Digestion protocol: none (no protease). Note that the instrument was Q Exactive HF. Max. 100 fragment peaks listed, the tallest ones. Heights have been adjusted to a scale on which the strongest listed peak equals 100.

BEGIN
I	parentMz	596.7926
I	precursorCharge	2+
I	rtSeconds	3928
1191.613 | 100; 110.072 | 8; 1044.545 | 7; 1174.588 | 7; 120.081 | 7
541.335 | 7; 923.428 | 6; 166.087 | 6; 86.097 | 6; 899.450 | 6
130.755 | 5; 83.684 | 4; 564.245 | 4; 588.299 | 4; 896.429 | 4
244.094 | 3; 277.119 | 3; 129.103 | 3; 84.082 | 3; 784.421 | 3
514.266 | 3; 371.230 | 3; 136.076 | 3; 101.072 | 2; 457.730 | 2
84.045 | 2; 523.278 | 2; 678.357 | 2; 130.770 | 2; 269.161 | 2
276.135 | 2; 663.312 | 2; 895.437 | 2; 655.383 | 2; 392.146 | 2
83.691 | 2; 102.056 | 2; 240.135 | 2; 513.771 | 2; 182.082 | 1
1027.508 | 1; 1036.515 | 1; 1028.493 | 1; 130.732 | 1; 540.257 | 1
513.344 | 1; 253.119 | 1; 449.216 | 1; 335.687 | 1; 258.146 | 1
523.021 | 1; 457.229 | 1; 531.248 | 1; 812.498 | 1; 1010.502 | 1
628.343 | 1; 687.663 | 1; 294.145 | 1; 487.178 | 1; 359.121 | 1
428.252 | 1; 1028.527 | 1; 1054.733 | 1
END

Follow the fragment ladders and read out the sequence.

Precursor record: m/z 596.7926 | charge 2+ | neutral mass 1191.571 Da.

b series, read from the N-terminus, beginning at a proton (1.007):
b2 258.146: +257.139 = a gap, perhaps E + K, or R + T
b3 371.230: +113.084 = L/I
b4 428.252: +57.022 = G
b5 541.335: +113.083 = L/I
b6 655.383: +114.048 = N
b7 784.421: +129.038 = E
b8 899.450: +115.029 = D
b9 1027.508: +128.058 = Q
Remainder from the last b ion to MH+ minus water: 147.06 = F

Putting the steps together: {257.139}LGLNEDQF. This is not a full sequence. L = Leu or Ile.

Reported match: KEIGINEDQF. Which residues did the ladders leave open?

Gap 257.139 -> KE (257.138)
Its calculated mass is 1191.577 Da, and the precursor gives 1191.571.

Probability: 90%
Ions assigned: 166.09: y1, 294.15: y2, 258.15: b2, 371.23: b3, 428.25: b4, 541.34: b5, 655.38: b6, 784.42: b7, 899.45: b8, 1027.51: b9, 276.14: y2-H2O, 277.12: y2-NH3, 392.15: y3-NH3, 240.14: b2-H2O, 513.34: a5, 84.05: immonium E-H2O, 84.08: immonium K-NH3, 86.10: immonium L/I, 101.07: immonium Q, 102.06: immonium E, 120.08: immonium F